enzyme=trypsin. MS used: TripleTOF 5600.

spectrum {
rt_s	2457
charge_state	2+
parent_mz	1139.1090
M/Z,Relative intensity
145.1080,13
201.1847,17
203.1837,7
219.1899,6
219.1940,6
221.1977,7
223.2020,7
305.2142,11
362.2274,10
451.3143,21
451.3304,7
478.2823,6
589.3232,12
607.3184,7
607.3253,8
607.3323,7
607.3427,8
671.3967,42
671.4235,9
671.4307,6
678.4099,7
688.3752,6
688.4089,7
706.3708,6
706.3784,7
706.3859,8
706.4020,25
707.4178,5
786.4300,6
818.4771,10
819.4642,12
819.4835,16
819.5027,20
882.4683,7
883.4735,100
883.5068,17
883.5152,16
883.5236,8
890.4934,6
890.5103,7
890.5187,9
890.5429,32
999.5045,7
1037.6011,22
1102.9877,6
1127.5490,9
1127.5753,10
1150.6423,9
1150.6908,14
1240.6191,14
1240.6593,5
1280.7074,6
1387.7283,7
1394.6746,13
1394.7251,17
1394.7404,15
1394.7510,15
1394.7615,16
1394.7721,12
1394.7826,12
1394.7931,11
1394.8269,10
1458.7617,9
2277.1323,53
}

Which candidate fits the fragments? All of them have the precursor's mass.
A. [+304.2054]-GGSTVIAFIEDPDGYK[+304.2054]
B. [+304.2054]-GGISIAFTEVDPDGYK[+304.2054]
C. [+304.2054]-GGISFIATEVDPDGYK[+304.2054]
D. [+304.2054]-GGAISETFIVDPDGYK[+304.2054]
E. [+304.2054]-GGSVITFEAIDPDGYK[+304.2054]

Option A.

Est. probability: 99%
Explained peaks: 305.2142 intact tag | 362.2274 b1 | 451.3143 y1 | 478.2823 a3 | 589.3232 b4-H2O | 607.3323 b4 | 671.3967 y3 | 678.4099 a5 | 688.4089 b5-H2O | 706.4020 b5 | 786.4300 y4 | 819.4835 b6 | 883.4735 y5 | 890.5187 b7 | 1037.6011 b8 | 1127.5490 y7 | 1150.6908 b9 | 1240.6191 y8 | 1387.7283 y9 | 1394.7510 b11 | 1458.7617 y10